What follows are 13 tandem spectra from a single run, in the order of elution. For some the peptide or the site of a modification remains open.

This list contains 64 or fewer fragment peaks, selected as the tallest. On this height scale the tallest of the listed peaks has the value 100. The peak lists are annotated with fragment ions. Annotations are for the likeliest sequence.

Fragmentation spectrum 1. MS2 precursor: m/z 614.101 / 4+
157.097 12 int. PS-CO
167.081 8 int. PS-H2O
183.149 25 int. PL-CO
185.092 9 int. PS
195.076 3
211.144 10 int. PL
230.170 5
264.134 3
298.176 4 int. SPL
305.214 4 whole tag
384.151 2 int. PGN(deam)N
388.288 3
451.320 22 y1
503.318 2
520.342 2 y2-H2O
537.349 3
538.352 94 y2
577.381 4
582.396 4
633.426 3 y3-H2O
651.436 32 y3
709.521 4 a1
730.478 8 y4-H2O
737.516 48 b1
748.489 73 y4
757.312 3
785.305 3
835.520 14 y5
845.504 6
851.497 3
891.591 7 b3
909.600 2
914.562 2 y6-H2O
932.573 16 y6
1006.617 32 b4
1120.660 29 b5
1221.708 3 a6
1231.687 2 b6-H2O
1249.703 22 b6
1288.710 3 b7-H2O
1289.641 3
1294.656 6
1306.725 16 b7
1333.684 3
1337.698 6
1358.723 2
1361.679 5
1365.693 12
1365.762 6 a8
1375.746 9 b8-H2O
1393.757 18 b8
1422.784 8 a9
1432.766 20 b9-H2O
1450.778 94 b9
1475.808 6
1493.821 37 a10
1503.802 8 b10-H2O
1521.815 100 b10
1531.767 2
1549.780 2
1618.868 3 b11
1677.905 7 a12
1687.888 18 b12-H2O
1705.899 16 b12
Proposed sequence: (tmtpro)-K(tmtpro)PGN(deam)NEGSGAPSPLSK(tmtpro) (confidence 55%) / (tmtpro)-K(tmtpro)PGNN(deam)EGSGAPSPLSK(tmtpro) (confidence 45%)
Too few site-determining ions to place the modification firmly.

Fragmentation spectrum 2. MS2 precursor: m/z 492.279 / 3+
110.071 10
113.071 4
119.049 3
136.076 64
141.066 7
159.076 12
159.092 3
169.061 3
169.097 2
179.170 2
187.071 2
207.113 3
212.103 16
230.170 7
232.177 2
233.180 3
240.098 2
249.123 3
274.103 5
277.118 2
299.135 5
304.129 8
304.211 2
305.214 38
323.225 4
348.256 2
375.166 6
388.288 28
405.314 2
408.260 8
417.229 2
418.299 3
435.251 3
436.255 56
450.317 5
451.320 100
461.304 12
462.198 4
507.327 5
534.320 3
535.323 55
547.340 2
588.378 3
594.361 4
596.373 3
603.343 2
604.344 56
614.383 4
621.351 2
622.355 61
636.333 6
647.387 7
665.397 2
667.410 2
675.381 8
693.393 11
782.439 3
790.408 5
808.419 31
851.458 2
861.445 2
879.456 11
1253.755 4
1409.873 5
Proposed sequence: no confident match

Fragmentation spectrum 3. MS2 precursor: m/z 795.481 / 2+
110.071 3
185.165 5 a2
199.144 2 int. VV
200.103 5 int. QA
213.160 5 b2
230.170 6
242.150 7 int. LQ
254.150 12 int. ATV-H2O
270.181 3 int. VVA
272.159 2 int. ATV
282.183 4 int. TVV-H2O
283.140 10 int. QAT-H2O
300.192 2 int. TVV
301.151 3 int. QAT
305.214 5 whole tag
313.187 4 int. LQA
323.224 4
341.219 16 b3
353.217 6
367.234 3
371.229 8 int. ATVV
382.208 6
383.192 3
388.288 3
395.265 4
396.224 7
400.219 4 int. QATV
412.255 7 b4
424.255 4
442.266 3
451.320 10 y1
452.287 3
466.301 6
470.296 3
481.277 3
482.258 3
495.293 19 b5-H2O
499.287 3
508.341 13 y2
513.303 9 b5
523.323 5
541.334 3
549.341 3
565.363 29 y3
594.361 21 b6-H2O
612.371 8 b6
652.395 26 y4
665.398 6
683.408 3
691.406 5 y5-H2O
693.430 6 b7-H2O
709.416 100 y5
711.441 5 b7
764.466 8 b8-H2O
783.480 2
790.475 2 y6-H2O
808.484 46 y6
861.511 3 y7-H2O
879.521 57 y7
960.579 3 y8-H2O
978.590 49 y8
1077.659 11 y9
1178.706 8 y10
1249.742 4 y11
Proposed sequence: VLQATVVAVGSGGK(tmtpro) (confidence 99%)

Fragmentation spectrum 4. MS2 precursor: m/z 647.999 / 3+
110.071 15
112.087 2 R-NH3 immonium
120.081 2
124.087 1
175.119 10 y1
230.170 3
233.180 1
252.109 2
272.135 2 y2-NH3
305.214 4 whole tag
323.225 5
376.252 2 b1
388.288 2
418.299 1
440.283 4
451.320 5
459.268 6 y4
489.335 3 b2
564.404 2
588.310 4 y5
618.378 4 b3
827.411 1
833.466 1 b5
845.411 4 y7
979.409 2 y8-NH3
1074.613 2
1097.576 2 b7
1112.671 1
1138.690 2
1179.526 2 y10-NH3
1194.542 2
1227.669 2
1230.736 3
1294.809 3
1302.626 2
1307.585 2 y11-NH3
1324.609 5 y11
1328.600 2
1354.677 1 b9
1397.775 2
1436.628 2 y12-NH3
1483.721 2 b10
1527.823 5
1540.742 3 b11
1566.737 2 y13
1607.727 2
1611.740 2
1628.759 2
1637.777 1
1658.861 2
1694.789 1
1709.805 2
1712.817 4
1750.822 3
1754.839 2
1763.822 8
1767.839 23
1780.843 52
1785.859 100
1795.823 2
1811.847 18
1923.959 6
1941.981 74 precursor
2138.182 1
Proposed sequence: (tmtpro)-AIEQSIEQEEGLNR with a sodium ion in place of a proton (+21.982 Da) (unlocalised) (confidence 90%)

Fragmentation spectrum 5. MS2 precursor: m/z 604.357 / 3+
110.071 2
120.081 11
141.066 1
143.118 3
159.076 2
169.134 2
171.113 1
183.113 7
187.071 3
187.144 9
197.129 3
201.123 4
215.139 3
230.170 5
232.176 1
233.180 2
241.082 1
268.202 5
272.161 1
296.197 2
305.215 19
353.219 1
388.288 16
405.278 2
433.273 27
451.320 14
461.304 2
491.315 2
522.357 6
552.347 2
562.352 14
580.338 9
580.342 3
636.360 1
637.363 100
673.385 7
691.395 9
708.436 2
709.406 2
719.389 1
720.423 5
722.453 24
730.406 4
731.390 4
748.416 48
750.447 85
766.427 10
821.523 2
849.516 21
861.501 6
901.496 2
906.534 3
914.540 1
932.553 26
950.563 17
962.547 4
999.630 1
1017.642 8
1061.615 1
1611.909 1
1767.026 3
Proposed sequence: none found

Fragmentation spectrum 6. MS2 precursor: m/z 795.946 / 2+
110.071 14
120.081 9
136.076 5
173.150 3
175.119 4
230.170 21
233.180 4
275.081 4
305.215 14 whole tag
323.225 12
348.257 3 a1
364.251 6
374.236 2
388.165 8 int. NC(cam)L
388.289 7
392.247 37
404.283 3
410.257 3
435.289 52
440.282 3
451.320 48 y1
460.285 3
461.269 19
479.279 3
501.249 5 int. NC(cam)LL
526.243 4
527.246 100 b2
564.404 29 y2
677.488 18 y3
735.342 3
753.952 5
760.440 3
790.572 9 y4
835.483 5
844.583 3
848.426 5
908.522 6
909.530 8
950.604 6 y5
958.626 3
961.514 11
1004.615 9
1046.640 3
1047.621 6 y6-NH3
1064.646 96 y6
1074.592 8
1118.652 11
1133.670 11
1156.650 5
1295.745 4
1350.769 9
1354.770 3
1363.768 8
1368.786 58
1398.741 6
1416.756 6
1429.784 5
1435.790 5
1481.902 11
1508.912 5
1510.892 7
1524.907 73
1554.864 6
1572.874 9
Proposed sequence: (tmtpro)-AC(triox)NC(cam)LLLK(tmtpro) (confidence 90%)

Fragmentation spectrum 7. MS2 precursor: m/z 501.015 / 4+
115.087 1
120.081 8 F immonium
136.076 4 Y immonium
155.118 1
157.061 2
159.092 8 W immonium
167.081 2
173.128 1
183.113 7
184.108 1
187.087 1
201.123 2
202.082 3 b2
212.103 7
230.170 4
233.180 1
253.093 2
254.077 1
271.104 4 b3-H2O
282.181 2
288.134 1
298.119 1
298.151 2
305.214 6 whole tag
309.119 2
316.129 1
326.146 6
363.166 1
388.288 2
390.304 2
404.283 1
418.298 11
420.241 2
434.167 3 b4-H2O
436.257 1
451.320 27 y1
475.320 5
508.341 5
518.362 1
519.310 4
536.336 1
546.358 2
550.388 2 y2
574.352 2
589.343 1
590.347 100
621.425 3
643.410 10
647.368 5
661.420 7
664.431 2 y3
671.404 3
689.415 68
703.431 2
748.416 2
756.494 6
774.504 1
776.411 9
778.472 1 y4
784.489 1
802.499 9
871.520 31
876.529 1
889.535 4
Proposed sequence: NSSYFVEWIPNNVK(tmtpro) (confidence 80%)

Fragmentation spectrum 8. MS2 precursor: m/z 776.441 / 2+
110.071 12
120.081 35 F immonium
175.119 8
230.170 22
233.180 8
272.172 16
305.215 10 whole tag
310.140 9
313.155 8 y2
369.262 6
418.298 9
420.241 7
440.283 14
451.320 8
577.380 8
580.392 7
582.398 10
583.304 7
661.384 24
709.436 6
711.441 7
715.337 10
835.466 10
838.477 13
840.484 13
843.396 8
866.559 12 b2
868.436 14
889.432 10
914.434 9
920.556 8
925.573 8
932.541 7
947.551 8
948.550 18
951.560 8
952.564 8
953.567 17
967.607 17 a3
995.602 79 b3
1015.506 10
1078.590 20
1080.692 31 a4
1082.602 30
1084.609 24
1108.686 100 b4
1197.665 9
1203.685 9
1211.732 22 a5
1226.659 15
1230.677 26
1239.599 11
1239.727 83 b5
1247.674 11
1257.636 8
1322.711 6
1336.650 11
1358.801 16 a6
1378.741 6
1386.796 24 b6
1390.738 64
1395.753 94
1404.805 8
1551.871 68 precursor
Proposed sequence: (tmtpro)-K(tmtpro)EELMFF (confidence 90%)

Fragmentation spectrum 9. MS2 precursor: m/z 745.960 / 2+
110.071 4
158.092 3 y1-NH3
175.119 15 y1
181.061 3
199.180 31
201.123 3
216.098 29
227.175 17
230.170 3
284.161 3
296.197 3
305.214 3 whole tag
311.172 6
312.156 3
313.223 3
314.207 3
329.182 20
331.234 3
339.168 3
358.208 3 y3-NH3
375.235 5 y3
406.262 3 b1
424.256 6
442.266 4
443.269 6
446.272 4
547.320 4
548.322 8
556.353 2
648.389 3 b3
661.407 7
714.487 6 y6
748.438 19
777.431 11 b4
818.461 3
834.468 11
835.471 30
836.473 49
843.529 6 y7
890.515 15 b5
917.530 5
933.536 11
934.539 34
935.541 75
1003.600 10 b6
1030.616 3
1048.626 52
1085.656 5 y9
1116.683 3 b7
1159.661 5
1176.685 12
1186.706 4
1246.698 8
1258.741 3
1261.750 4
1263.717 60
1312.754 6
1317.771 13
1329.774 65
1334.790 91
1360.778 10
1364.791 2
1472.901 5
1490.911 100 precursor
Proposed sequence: (tmtpro)-TLEELILLSR (confidence 90%)

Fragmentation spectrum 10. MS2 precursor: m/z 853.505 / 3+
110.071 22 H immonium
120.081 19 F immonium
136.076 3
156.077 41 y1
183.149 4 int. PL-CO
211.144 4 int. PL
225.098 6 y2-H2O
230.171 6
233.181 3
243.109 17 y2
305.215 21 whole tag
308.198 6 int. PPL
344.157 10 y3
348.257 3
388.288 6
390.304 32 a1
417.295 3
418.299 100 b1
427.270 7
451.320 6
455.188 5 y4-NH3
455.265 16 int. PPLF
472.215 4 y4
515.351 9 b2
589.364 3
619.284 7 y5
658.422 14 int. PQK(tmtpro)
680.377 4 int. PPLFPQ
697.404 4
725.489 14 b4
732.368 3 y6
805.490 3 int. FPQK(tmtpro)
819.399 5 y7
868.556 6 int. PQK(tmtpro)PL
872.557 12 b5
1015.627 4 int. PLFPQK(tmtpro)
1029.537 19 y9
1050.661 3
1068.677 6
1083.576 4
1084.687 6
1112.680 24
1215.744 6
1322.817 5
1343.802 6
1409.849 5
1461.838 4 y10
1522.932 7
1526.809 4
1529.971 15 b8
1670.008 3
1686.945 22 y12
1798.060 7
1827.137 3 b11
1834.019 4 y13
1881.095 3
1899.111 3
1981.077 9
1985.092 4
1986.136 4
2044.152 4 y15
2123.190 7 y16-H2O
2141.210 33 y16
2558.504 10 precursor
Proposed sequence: (tmtpro)-IPPLFPQK(tmtpro)PLSLFQTSH (confidence 99%)

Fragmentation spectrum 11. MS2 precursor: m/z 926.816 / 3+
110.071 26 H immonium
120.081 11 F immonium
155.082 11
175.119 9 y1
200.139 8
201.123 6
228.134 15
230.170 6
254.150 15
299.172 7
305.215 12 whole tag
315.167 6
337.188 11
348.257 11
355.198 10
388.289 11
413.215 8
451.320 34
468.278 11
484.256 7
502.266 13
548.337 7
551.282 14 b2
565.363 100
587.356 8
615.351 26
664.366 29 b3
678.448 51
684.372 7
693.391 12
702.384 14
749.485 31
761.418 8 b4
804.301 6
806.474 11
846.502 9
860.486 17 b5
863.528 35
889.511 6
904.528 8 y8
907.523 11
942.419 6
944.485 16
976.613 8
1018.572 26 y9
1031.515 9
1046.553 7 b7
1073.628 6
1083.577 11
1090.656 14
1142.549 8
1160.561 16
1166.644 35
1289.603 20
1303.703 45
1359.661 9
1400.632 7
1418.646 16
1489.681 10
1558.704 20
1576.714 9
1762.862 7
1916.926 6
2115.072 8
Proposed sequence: (tmtpro)-MDLPVADDNTVHFNSTLMALIR selected as M+1 (confidence 90%)

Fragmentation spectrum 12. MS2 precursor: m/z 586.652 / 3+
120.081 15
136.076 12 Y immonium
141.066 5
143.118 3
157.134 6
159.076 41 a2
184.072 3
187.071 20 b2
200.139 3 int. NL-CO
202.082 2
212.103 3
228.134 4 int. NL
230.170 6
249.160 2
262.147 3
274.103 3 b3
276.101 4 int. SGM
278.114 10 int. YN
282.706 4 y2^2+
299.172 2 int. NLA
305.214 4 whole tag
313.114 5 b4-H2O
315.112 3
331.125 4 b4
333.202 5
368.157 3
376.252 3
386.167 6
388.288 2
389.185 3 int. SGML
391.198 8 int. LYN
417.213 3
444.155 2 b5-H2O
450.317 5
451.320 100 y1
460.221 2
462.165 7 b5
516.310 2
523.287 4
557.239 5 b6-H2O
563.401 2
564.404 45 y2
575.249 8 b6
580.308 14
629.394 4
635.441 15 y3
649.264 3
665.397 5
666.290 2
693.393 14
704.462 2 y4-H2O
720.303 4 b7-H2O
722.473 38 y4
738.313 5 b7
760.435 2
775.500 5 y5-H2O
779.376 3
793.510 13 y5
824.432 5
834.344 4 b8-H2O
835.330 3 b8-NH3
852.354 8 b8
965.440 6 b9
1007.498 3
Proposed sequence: DASGMLYNLASAIK(tmtpro) (confidence 99%)

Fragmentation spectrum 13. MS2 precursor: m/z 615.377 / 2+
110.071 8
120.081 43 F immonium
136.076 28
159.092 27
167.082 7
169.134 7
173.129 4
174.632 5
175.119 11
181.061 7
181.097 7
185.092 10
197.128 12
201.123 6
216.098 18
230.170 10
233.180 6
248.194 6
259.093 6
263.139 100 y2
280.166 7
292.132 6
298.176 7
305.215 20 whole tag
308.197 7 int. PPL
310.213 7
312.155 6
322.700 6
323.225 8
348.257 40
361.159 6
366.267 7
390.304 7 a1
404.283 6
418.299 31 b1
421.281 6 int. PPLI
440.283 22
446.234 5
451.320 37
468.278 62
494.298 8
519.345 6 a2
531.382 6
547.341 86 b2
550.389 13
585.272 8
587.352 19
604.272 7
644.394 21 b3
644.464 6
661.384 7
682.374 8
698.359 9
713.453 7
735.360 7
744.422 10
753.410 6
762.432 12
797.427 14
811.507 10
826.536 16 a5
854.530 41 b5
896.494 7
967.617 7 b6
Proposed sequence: (tmtpro)-LEPPLIPF (confidence 95%)

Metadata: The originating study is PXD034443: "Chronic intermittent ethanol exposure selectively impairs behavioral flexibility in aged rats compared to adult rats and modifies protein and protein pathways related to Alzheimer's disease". Sample: Rattus norvegicus. Sample details: material: hippocampus; time: young adult (8 weeks old at start); tmt mix: ethanol gavage and water gavage rats; fraction: 7. The protease here was trypsin. The instrument used was Q Exactive HF.